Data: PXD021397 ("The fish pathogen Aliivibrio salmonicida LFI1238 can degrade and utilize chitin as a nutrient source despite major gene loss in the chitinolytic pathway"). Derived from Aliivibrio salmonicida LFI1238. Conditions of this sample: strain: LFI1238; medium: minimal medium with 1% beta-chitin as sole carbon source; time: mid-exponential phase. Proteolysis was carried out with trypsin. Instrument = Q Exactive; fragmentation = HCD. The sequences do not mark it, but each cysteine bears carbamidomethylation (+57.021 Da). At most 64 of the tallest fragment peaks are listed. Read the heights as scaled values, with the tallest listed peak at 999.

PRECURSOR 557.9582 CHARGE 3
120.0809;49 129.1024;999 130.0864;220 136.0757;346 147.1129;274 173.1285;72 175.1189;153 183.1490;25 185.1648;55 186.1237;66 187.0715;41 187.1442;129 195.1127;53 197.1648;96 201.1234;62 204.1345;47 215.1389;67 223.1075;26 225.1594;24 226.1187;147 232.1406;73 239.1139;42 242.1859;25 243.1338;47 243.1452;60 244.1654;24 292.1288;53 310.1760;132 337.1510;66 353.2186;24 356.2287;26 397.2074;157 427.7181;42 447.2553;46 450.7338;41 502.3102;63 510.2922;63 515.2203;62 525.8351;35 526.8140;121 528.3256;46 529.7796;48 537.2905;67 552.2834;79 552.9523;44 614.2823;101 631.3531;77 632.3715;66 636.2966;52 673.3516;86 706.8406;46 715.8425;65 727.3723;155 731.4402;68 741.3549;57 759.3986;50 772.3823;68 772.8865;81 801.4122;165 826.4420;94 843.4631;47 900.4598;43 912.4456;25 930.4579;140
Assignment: KLEENKEGAYLSYK [very high]
Mods: none
Elemental formula: C75H118N18O25
Precursor mass error: +0.7 ppm
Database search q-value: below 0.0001
Observed mass: 1670.853 Da
Ion assignments:
120.0809;49 [unassigned] 129.1024;999 [y1-18] 130.0864;220 [y1-17] 136.0757;346 [immonium Y] 147.1129;274 [y1] 173.1285;72 [unassigned] 175.1189;153 [unassigned] 183.1490;25 [unassigned] 185.1648;55 [unassigned] 186.1237;66 [unassigned] 187.0715;41 [unassigned] 187.1442;129 [unassigned] 195.1127;53 [unassigned] 197.1648;96 [unassigned] 201.1234;62 [unassigned] 204.1345;47 [unassigned] 215.1389;67 [unassigned] 223.1075;26 [unassigned] 225.1594;24 [b2-17] 226.1187;147 [unassigned] 232.1406;73 [unassigned] 239.1139;42 [unassigned] 242.1859;25 [b2] 243.1338;47 [unassigned] 243.1452;60 [unassigned] 244.1654;24 [unassigned] 292.1288;53 [internal-GAY] 310.1760;132 [y2] 337.1510;66 [unassigned] 353.2186;24 [b3-18] 356.2287;26 [unassigned] 397.2074;157 [y3] 427.7181;42 [b7-17(2+)] 447.2553;46 [unassigned] 450.7338;41 [unassigned] 502.3102;63 [unassigned] 510.2922;63 [y4] 515.2203;62 [unassigned] 525.8351;35 [unassigned] 526.8140;121 [unassigned] 528.3256;46 [unassigned] 529.7796;48 [y9(2+)] 537.2905;67 [unassigned] 552.2834;79 [precursor-17(3+)] 552.9523;44 [unassigned] 614.2823;101 [unassigned] 631.3531;77 [unassigned] 632.3715;66 [unassigned] 636.2966;52 [unassigned] 673.3516;86 [y5] 706.8406;46 [y12-18(2+)] 715.8425;65 [y12(2+)] 727.3723;155 [y6-17] 731.4402;68 [unassigned] 741.3549;57 [unassigned] 759.3986;50 [unassigned] 772.3823;68 [y13(2+)] 772.8865;81 [y13(2+) 13C] 801.4122;165 [y7] 826.4420;94 [unassigned] 843.4631;47 [unassigned] 900.4598;43 [unassigned] 912.4456;25 [y8-18] 930.4579;140 [y8]